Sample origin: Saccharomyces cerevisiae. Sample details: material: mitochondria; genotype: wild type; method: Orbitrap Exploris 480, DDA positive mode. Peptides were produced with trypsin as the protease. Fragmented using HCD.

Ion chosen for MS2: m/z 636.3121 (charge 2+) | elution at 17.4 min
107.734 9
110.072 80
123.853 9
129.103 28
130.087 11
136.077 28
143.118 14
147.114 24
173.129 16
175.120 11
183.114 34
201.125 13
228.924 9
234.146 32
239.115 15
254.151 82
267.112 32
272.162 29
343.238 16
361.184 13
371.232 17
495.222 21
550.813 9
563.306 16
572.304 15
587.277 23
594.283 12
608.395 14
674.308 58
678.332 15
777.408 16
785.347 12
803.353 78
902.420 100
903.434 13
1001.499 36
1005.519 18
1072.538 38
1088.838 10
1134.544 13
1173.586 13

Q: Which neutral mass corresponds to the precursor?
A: 1270.610 Da, found by subtracting 1.00728 from the m/z and multiplying the difference by 2.

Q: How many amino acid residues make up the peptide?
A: 11 residues long.

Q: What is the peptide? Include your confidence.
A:
1. HEDLVN[+0.9840]SIESK, 98%

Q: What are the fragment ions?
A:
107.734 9 unassigned
110.072 80 imm(H)
123.853 9 unassigned
129.103 28 y1-H2O+
130.087 11 y1-NH3+
136.077 28 unassigned
143.118 14 unassigned
147.114 24 y1+
173.129 16 unassigned
175.120 11 unassigned
183.114 34 unassigned
201.125 13 unassigned
228.924 9 unassigned
234.146 32 y2+
239.115 15 a2+
254.151 82 unassigned
267.112 32 b2+
272.162 29 unassigned
343.238 16 unassigned
361.184 13 unassigned
371.232 17 unassigned
495.222 21 b4+
550.813 9 unassigned
563.306 16 y5+
572.304 15 unassigned
587.277 23 unassigned
594.283 12 b5+
608.395 14 unassigned
674.308 58 unassigned
678.332 15 y6+
777.408 16 y7+
785.347 12 unassigned
803.353 78 unassigned
902.420 100 unassigned
903.434 13 unassigned
1001.499 36 unassigned
1005.519 18 y9+
1072.538 38 unassigned
1088.838 10 unassigned
1134.544 13 y10+
1173.586 13 unassigned